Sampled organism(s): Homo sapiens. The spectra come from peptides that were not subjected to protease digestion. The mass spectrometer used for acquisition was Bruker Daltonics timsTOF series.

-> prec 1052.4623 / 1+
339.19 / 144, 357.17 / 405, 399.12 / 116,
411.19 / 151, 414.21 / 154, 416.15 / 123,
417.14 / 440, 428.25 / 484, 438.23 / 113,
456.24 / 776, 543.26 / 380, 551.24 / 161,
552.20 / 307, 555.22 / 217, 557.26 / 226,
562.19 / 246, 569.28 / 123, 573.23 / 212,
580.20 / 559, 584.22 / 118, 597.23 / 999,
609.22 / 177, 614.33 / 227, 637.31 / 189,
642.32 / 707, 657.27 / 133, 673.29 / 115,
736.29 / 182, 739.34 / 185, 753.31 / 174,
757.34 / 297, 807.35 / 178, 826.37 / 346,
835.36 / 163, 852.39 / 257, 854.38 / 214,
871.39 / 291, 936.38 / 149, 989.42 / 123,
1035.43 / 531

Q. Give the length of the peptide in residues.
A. It has 9 residues.

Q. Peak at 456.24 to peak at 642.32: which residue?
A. Spacing 186.08 -> tryptophan (W), residue mass 186.08.

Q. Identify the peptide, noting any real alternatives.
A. AEVGVWDNY
Assignment confidence: very high

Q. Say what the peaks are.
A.
597.23 → y4
456.24 → b5
642.32 → b6
580.20 → y4-NH3
1035.43 → precursor-NH3
428.25 → a5
357.17 → b4
757.34 → b7
871.39 → b8
852.39 → y7
614.33 → a6
854.38 → b8-NH3
739.34 → b7-H2O
736.29 → y6-NH3
753.31 → y6
835.36 → y7-NH3
416.15 → int WDN
438.23 → b5-H2O

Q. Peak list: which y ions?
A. y4, y6 and y7.